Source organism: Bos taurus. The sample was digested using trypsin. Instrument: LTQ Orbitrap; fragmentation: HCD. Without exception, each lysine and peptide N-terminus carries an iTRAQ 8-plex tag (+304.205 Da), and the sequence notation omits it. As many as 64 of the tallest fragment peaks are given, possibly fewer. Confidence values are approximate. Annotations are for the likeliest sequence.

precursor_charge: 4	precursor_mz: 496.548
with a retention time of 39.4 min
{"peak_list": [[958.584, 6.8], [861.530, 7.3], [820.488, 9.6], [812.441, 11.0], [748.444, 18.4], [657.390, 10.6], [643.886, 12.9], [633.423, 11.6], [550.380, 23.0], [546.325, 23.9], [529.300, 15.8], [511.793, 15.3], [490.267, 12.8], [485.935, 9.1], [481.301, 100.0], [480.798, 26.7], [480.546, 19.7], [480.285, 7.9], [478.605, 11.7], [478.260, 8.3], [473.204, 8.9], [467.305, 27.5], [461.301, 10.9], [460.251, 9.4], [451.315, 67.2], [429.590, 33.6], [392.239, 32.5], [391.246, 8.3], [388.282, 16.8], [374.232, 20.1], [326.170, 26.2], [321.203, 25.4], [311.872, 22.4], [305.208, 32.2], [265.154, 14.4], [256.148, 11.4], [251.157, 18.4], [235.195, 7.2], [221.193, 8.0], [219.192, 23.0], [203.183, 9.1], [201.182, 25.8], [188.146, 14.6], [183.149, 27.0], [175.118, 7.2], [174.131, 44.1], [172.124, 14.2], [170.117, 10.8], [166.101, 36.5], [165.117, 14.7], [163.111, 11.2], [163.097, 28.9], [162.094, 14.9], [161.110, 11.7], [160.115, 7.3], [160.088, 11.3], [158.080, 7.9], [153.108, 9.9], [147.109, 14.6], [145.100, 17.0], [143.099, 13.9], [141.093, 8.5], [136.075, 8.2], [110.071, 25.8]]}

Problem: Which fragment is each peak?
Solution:
mz,ion
110.07,imm H
256.15,b2-H2O^2+
265.15,b2^2+
305.21,whole tag
321.20,b3^3+
326.17,internal PLD
391.25,b5^3+
392.24,b1
429.59,b6^3+
451.32,y1
473.20,internal PLDM[Oxidation]
478.61,b7^3+
480.55,p-CH4SO^4+
480.80,p-CH4SO^4+ 13C
481.30,b3^2+
511.79,y6^2+
529.30,b2
550.38,y2
643.89,b6^2+
748.44,y4-CH4SO
812.44,y4
861.53,y5-CH4SO
958.58,y6-CH4SO

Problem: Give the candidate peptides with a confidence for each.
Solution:
  SHKPLDM[Oxidation]VK	near certain, 99%

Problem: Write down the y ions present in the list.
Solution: y1, y2, y4 and y6.

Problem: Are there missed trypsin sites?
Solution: None.

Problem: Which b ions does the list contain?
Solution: b1, b2, b3, b5, b6 and b7.